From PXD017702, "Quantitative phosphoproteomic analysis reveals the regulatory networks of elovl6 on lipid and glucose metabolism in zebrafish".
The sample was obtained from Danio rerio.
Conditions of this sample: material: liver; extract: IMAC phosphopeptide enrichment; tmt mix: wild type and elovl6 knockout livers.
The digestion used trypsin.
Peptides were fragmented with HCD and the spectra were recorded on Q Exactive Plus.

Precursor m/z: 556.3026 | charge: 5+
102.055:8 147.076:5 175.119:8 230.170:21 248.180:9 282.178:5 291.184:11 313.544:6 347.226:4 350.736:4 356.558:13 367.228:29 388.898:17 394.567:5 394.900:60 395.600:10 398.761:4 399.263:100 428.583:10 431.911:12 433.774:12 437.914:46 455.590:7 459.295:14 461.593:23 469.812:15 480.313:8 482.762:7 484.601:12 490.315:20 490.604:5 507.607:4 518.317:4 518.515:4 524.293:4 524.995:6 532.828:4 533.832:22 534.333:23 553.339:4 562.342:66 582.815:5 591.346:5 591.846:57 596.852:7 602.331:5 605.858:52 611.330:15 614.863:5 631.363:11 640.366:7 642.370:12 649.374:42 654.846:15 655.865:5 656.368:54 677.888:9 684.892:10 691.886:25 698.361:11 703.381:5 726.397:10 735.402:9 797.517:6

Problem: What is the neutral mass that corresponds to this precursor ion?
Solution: 2776.477 Da, i.e. (m/z − 1.00728) × 5.

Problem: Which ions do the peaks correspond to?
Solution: y1 +R (175.119) | y4(2+) +PAK(tmt) (350.736) | y5 +P (797.517) | y5(2+) (399.263) | y6(2+) +S(ph) (482.762) | y8(2+) +SL (582.815) | y9(2+) +G (611.330) | y10(2+) +S (654.846) | y11(2+) +S (698.361) | b1 +(tmt)-H (367.228) | b2 +L (480.313) | b3(2+) +T (291.184) | b4(2+) +K(tmt) (469.812) | b4(3+) (313.544) | b5(2+) +E (534.333) | b5(3+) (356.558) | b6(2+) +D (591.846) | b6(3+) (394.900) | b7(2+) +E (656.368) | b7(3+) (437.914) | b8(2+) +A (691.886) | b8(3+) (461.593) | b9(2+) +S (735.402) | b9(3+) (490.604) | y6-H3PO4(2+) (433.774) | y7-H3PO4(2+) (490.315) | y8-H3PO4(2+) (533.832) | y9-H3PO4(2+) (562.342) | y9-H2O(2+) (602.331) | y10-H3PO4(2+) (605.858) | y11-H3PO4(2+) (649.374) | y12-H3PO4(2+) (684.892) | b3-H2O(2+) (282.178) | b9-H2O(2+) (726.397) | int TK(tmt)ED (703.381) | immonium E (102.055) | whole tag (230.170)

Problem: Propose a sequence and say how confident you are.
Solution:
- (tmt)-HLTK(tmt)EDEASSGSLS(ph)PPAK(tmt)R (prob. 99%)